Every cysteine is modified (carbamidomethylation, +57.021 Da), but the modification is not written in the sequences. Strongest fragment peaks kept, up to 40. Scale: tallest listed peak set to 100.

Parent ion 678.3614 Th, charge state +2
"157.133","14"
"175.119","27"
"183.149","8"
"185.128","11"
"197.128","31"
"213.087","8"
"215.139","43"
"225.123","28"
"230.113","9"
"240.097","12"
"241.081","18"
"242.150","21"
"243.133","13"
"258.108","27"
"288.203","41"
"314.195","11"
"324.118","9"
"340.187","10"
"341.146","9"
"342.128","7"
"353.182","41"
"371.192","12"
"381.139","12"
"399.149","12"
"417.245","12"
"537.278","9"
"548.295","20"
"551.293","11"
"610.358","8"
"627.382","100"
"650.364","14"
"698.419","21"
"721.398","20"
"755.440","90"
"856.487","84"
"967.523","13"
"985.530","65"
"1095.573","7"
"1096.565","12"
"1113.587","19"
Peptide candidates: {"ELQETGAPIEIR": "almost certain, 99%"}
Formula: C58H98N16O21 | Error: -0.7 ppm | Explained intensity: 78% | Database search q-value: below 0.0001 | From protein: Monooxygenase family protein (SPO0682, Q5LVL8) | Protein positions: 139-150 | Species: Ruegeria pomeroyi | Neutral mass: 1354.708 Da | Order not fixed by the main ion series: E1-L2, P8-I9
Peak labels: 627.382: y5+ | 755.440: y7+ | 856.487: y8+ | 985.530: y9+ | 215.139: a2+ | 288.203: y2+ | 353.182: b3-H2O+ | 225.123: b2-H2O+ | 258.108: internal-QE | 175.119: y1+ | 242.150: internal-LQ | 698.419: y6+ | 548.295: y10-H2O++ | 1113.587: y10+ | 243.133: b2+ | 967.523: y9-H2O+ | 1096.565: y10-NH3+ | 371.192: b3+ | 417.245: y3+ | 240.097: internal-QE-H2O | 340.187: internal-PIE | 230.113: internal-TGA | 610.358: y5-NH3+ | 1095.573: y10-H2O+

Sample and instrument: Species in the dataset: Alteromonas macleodii and Ruegeria pomeroyi DSS-3. Sample conditions: strain: DSS-3; material: cells; medium: glucose + acetate. Digestion protease: trypsin. Mass spectrometer: Orbitrap Fusion.